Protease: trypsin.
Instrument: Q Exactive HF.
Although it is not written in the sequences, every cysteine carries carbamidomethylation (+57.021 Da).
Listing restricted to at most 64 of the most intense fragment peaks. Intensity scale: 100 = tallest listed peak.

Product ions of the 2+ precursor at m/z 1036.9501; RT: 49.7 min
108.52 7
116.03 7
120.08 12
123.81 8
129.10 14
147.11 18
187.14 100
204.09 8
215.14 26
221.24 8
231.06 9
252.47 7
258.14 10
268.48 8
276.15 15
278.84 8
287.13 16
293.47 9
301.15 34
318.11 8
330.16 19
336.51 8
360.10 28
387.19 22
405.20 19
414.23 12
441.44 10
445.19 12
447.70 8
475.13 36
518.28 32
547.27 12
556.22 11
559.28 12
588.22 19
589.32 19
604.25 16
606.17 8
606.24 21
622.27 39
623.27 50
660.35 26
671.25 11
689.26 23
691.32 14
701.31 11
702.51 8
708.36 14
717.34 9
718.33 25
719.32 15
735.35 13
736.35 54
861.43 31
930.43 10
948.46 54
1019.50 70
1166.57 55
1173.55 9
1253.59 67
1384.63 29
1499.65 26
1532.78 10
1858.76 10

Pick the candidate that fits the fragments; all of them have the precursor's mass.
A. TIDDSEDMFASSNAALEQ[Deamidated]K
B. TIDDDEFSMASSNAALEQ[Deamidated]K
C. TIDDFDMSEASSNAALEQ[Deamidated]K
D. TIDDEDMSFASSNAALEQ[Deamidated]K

TIDDEDMSFASSNAALEQ[Deamidated]K, labeled D.

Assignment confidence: near certain
Fragment assignments: immonium F 120.08, y1-H2O 129.10, y1 147.11, a2 187.14, b2 215.14, internal-DD 231.06, y2-H2O 258.14, y2 276.15, b3 330.16, internal-DDE 360.10, y3-H2O 387.19, y3 405.20, b4 445.19, internal-DDED 475.13, y4 518.28, b5-H2O 556.22, y5 589.32, y6 660.35, b6-H2O 671.25, b6 689.26, y8 861.43, y9 948.46, y10 1019.50, y11 1166.57, y12 1253.59, y13 1384.63, y14 1499.65, y17 1858.76